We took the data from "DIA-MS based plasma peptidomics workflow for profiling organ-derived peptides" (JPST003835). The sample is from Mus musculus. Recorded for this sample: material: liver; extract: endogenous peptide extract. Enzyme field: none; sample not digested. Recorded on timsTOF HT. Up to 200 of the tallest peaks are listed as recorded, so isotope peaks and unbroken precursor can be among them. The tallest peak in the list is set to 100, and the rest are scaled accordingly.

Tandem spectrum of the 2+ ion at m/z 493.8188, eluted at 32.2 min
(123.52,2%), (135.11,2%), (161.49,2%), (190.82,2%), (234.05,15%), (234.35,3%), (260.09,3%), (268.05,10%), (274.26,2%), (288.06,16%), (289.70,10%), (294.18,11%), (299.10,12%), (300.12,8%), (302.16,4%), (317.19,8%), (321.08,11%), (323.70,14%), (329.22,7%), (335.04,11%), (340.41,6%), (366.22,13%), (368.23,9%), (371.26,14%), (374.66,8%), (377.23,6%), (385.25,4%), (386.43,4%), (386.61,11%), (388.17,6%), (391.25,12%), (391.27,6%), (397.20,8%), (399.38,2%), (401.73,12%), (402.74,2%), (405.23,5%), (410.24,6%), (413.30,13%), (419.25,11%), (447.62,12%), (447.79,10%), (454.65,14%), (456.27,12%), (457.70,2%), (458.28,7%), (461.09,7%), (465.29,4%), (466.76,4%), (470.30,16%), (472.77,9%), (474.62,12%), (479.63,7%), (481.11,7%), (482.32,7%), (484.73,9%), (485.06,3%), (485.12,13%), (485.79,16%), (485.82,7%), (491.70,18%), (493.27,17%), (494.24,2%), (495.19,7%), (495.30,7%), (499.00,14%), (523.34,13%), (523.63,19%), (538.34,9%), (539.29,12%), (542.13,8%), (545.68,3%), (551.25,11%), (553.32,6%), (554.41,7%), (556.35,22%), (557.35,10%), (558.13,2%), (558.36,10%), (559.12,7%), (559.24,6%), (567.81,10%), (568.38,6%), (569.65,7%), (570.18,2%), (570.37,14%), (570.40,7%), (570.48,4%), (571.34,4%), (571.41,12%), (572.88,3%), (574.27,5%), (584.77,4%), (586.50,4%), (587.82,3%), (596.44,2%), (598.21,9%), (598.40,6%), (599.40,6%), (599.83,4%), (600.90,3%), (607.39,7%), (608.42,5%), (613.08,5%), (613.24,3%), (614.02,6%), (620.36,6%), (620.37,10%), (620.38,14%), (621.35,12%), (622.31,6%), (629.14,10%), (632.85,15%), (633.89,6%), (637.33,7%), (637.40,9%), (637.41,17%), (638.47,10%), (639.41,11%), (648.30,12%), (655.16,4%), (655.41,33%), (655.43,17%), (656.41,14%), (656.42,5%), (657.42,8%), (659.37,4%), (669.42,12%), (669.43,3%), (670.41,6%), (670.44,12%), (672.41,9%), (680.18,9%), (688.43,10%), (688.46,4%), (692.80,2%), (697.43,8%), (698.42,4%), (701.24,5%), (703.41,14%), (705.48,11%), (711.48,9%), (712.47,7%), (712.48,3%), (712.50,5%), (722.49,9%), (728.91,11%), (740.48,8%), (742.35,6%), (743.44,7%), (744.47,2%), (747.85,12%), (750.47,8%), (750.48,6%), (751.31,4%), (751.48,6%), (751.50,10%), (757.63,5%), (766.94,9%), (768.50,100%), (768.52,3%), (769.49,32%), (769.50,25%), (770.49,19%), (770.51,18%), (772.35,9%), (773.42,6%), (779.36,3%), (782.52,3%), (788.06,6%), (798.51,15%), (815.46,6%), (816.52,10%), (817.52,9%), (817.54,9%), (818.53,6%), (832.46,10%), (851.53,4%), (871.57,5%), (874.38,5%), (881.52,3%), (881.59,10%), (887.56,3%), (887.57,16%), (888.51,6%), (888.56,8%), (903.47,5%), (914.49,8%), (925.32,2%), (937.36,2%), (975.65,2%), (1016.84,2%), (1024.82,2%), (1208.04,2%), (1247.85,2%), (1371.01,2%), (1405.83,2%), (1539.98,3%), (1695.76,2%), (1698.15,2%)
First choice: VAKVGISLLS (99%)
Formula: C45H83N11O13
Monoisotopic mass: 985.6172 Da
Error: +5.9 ppm
Bond coverage: 7 of 9
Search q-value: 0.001
Protein match: Transmembrane protein 14C (Tmem14c, Q9CQN6)
Position in protein: 101-110
Neutral mass: 985.623 Da
Residues whose order the peaks leave open: V4-I6
Annotated peaks: 768.50 is b(8), 655.41 is b(7), 769.50 is b(8) isotope, 770.51 is b(8) 2nd isotope, 887.57 is y(9), 798.51 is y(8)-H2O, 419.25 is y(4), 688.43 is y(7), 816.52 is y(8), 881.59 is b(9), 637.40 is b(7)-H2O, 817.52 is y(8) isotope, 818.53 is y(8) 2nd isotope, 670.41 is y(7)-H2O, 568.38 is b(6), 750.48 is b(8)-H2O, 656.42 is b(7) isotope, 571.34 is y(6)-H2O